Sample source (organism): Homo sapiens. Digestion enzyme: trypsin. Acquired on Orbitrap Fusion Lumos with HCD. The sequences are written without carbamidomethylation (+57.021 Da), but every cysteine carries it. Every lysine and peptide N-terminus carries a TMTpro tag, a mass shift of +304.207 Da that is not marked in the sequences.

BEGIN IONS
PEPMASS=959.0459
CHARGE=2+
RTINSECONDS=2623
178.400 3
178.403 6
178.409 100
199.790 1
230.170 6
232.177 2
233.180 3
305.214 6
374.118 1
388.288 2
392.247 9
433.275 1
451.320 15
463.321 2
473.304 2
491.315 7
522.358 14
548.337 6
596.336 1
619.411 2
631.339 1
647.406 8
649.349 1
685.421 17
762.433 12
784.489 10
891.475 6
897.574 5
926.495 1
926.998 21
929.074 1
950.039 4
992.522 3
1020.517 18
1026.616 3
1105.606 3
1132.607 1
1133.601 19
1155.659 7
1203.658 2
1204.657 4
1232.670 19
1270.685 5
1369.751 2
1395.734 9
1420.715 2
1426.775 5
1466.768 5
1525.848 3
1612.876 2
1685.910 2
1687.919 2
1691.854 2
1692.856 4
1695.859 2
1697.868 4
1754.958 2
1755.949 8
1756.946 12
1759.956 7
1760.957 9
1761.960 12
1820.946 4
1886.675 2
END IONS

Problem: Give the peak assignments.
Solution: 451.320: y1; 522.358: y2; 685.421: y3; 784.489: y4; 897.574: y5; 1026.616: y6; 1155.659: y7; 1270.685: y8; 1369.751: y9; 1426.775: y10; 1525.848: y11; 392.247: b1; 491.315: b2; 548.337: b3; 647.406: b4; 762.433: b5; 891.475: b6; 1020.517: b7; 1133.601: b8; 1232.670: b9; 1395.734: b10; 1466.768: b11; 473.304: b2-H2O; 463.321: a2; 619.411: a4; 992.522: a7; 1105.606: a8; 950.039: p-H2O++; 374.118: internal-DEE; 305.214: whole tag

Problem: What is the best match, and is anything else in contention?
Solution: SVGVDEEIVYAK (0.99)

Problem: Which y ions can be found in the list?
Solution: y1, y2, y3, y4, y5, y6, y7, y8, y9, y10 and y11.

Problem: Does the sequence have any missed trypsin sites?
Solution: None were missed.